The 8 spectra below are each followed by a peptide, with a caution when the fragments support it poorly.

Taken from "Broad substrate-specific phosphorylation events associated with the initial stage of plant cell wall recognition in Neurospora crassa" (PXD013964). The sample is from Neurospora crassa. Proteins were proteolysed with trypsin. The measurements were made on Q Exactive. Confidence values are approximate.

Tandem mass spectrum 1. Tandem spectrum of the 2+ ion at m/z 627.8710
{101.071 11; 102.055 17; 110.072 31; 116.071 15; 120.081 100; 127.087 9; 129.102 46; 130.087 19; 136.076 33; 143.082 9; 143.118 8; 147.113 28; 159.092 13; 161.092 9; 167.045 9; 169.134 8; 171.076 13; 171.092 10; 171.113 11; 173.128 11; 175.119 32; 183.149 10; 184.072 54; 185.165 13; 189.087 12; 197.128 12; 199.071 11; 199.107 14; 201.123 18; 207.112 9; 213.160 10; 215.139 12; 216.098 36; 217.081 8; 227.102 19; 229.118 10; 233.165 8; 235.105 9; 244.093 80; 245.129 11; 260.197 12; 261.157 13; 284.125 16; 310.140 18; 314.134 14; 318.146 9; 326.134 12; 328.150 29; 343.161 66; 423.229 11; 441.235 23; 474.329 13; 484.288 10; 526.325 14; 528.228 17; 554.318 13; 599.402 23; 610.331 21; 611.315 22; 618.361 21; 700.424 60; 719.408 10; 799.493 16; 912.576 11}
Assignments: none
Proposed sequence: none found

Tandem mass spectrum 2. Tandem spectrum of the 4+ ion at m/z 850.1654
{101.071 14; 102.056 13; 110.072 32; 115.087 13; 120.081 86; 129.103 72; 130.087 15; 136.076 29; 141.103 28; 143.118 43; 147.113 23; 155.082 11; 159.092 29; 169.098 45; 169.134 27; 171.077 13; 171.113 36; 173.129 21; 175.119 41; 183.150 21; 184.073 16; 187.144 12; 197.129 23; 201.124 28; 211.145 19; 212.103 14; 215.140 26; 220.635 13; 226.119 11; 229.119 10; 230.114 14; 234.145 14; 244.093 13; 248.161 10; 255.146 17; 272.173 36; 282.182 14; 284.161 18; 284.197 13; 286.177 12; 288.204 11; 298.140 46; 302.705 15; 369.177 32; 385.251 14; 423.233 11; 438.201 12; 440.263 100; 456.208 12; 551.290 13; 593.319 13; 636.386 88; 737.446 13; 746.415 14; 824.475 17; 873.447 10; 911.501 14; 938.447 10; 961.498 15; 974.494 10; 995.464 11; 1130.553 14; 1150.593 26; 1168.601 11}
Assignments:
mz,ion
102.056,E immonium
120.081,F immonium
143.118,a2
171.113,b2
175.119,y1
220.635,y4^2+
255.146,y2-17
272.173,y2
282.182,internal LPA
284.197,b3
298.140,internal PAE
369.177,internal PAEA
385.251,b4
423.233,y4-17
440.263,y4
456.208,internal PAEAS
636.386,y6
824.475,y8
911.501,y9
974.494,y19^2+
1130.553,b11-18
1168.601,y12-98
Proposed sequence: GIITDDAFDSITSLLPAEASLS(ph)STSSTPVPAPR picked at isotope +1
Conf.: less likely
Competing matches: GIITDDAFDSITSLLPAEASLSS(ph)TSSTPVPAPR picked at isotope +1 - less likely; GIITDDAFDSITSLLPAEASLSST(ph)SSTPVPAPR picked at isotope +1 - less likely; GIITDDAFDS(ph)ITSLLPAEASLSSTSSTPVPAPR picked at isotope +1 - less likely

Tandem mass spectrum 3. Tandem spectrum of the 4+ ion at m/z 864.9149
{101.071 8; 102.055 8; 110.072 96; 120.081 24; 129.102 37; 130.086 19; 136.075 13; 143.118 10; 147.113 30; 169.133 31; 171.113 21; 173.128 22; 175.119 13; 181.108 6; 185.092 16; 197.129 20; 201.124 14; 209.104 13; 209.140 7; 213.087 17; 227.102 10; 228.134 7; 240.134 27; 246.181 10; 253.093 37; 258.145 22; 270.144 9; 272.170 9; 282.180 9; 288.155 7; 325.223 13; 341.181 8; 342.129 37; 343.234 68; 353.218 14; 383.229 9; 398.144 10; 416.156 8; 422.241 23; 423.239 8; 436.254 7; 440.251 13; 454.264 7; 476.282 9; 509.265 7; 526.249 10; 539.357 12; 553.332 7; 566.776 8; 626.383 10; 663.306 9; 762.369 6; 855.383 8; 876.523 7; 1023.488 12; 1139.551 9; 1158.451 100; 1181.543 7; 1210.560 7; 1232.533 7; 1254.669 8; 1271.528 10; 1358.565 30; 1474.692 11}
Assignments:
mz,ion
102.055,E immonium
110.072,H immonium
120.081,F immonium
129.102,y1-18
130.086,y1-17
147.113,y1
185.092,a2
213.087,b2
246.181,y2
325.223,y3-18
342.129,b3
343.234,y3
526.249,b5
539.357,y5
626.383,y6
663.306,b6
762.369,b7
876.523,y8
1023.488,b9
1139.551,y20-18^2+
Proposed sequence: DPELAHVFNHASMAHNN(deam)HFFFDHLSPVPVK picked at isotope +1
Conf.: less likely
Competing matches: DPELAHVFNHASMAHN(deam)NHFFFDHLSPVPVK picked at isotope +1 - less likely; DPELAHVFNHASMAHNNHFFFDHLSPVPVK picked at isotope +2 - less likely
Protein match: Small ribosomal subunit protein mS42 (rsm26, Q7S2H6) | Position in protein: 106-135

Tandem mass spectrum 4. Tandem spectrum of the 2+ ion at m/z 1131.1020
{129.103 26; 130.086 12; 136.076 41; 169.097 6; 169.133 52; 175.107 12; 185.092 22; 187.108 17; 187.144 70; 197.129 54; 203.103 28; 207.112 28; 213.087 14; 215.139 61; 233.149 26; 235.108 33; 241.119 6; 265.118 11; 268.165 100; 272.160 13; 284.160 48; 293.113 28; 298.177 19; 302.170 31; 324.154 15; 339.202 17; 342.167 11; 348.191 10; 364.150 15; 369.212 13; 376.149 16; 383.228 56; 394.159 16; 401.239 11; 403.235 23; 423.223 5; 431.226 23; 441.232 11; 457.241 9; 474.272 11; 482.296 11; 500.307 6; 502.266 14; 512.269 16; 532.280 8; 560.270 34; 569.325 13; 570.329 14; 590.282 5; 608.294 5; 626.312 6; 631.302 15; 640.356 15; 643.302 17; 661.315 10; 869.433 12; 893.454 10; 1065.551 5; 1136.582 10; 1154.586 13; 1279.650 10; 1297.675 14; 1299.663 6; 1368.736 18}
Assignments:
mz,ion
136.076,Y immonium
187.144,a2
197.129,b2-18
215.139,b2
233.149,y2
268.165,internal VAP
272.160,internal TVA
284.160,b3-18
302.170,b3
324.154,internal PE(me)T-18
339.202,internal APVA
342.167,internal PE(me)T
364.150,internal AYE
369.212,internal KPE(me)
376.149,internal YET-18
383.228,b4-18
394.159,internal YET
401.239,b4
431.226,internal PVAY
441.232,internal PE(me)TV
457.241,internal VDNK
482.296,b5-18
500.307,b5
512.269,internal PE(me)TVA
560.270,internal PVAYE
608.294,y5-18
661.315,internal PVAYET
893.454,y8
1065.551,b20^2+
1368.736,b13
Proposed sequence: TISVVDNKPE(me)TVAPVAYETTI
Conf.: less likely
Competing matches: TISVVD(me)NKPETVAPVAYETTI - less likely

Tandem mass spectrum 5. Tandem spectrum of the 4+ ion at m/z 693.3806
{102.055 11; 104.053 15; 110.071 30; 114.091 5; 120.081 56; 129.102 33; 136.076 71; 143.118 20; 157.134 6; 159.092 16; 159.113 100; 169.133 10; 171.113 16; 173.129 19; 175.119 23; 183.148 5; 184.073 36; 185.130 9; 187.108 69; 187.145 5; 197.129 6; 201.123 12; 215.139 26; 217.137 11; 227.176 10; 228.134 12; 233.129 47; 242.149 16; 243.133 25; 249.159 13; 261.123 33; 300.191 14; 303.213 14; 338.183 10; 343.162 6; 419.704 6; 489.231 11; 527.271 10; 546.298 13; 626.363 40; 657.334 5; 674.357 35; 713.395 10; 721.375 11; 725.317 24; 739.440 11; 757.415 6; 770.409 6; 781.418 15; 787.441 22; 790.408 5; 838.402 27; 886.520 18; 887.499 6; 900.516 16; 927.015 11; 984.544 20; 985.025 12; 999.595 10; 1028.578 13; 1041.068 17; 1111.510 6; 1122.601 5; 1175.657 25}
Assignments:
mz,ion
102.055,E immonium
110.071,H immonium
120.081,F immonium
136.076,Y immonium
159.113,a2
173.129,internal LS-28
175.119,y1
187.108,b2
201.123,internal LS
215.139,internal LE-28
227.176,internal LL
228.134,internal NL
233.129,internal PY-28
242.149,internal QL
243.133,internal LE
261.123,internal PY
300.191,b3
303.213,y2
338.183,internal LSH
343.162,internal LDN
489.231,internal PYLD
546.298,y4
657.334,y5-17
674.357,y5
713.395,y11^2+
770.409,y6-17
787.441,y6
900.516,y7
927.015,y15^2+
984.544,y16^2+
1028.578,y8
1041.068,y17^2+
1122.601,y18^2+
1175.657,y9
Proposed sequence: SVLEPYLDNLLSHLFQLLQNEKR picked at isotope +1
Conf.: almost certain
PTMs: none | Formula: C126H201N33O37 | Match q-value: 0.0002 | Protein match: Importin subunit beta-3 (NCU02357, Q7S4W9) | Position in protein: 488-510

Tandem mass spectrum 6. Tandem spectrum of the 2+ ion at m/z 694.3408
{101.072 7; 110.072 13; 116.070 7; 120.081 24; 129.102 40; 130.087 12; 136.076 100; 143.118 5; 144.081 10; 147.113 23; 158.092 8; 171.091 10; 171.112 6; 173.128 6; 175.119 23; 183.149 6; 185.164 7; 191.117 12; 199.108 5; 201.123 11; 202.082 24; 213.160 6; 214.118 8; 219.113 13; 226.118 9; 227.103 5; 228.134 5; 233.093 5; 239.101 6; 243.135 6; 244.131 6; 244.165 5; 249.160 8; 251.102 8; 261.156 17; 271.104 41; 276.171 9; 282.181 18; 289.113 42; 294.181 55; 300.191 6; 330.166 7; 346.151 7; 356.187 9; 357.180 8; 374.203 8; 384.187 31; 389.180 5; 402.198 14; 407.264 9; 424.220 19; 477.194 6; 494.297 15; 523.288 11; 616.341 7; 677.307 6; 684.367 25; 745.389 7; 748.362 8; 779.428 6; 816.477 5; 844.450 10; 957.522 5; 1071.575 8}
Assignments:
mz,ion
129.102,y1-18
130.087,y1-17
136.076,Y immonium
147.113,y1
244.131,y2-17
261.156,y2
330.166,internal SVE(me)
424.220,y3
523.288,y4
779.428,y6
Proposed sequence: GDYSSVE(me)IVYNK
Conf.: less likely

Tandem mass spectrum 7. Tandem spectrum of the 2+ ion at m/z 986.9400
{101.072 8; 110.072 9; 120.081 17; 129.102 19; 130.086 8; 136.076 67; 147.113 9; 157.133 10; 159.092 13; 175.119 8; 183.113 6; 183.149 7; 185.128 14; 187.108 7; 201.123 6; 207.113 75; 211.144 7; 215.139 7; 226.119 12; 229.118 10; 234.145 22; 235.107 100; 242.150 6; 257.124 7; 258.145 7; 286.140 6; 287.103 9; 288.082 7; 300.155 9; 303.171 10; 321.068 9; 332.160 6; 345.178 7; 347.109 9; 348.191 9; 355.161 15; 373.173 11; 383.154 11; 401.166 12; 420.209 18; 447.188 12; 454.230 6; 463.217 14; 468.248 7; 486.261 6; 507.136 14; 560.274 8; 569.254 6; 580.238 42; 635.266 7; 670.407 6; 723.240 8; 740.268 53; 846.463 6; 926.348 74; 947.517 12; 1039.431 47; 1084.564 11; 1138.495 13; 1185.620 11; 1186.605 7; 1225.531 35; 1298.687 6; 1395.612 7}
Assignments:
mz,ion
129.102,y1-18
130.086,y1-17
136.076,Y immonium
147.113,y1
157.133,internal AL-28
159.092,W immonium
183.113,internal IS-18
185.128,internal AL
187.108,internal SV
201.123,internal IS
207.113,a2
229.118,internal LD
234.145,y2
235.107,b2
258.145,internal GIS
286.140,internal N(deam)GI
288.082,internal DN(deam)G
300.155,internal ALD
321.068,internal C(cam)C(cam)
345.178,y3-18
348.191,b3
373.173,internal N(deam)GIS
401.166,internal LDN(deam)G
420.209,y4
463.217,b4
580.238,y5
635.266,b6
723.240,y6-17
740.268,y6
926.348,y7
1039.431,y8
1138.495,y9
1225.531,y10
Proposed sequence: YALDN(deam)GISVIWC(cam)C(cam)GESK
Conf.: almost certain
PTMs: deamidation on N5, carbamidomethylation on C12 and carbamidomethylation on C13 | Formula: C85H129N21O29S2 | Precursor mass error: -2.6 ppm | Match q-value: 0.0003 | Protein match: Triosephosphate isomerase (tpi-1, Q7S2Z9) | Position in protein: 115-131

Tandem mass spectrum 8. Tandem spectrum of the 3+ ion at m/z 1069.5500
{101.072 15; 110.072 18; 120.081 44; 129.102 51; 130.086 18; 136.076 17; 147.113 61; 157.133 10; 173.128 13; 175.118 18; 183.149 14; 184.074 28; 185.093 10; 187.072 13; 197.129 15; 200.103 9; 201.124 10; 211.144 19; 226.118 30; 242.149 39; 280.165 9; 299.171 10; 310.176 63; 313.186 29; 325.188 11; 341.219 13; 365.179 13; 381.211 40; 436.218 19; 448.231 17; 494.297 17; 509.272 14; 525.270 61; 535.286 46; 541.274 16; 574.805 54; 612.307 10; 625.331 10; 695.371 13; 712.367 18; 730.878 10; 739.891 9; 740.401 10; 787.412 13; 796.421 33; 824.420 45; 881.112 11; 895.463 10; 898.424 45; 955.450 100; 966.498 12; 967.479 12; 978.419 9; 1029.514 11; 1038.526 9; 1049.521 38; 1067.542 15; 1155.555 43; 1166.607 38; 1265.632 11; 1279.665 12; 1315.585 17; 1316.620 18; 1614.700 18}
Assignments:
mz,ion
129.102,y1-18
130.086,y1-17
136.076,Y immonium
147.113,y1
173.128,internal TV-28
185.093,internal PS
187.072,internal GE
200.103,internal QA
201.124,internal TV
242.149,internal LQ
310.176,y2
313.186,internal LQA
341.219,internal VLQ
381.211,y3
448.231,b9^2+
494.297,y4
525.270,b11-18^2+
541.274,b5
574.805,b12-18^2+
625.331,y5
695.371,b14-18^2+
712.367,y6
730.878,b15-18^2+
739.891,b15^2+
796.421,a8
824.420,b8
895.463,b9
898.424,y8
955.450,y9
966.498,b10
1049.521,b11-18
1067.542,b11
1155.555,y11
1166.607,b12
1315.585,y12
Proposed sequence: ARDPTPSVAATVLQAIGELC(cam)TVGGESMLAYK picked at isotope +1
Conf.: almost certain
PTMs: carbamidomethylation on C20 | Formula: C138H229N37O46S2 | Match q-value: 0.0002 | Protein match: Serine/threonine-protein kinase TOR (NCU05608, Q7S6V7) | Position in protein: 671-701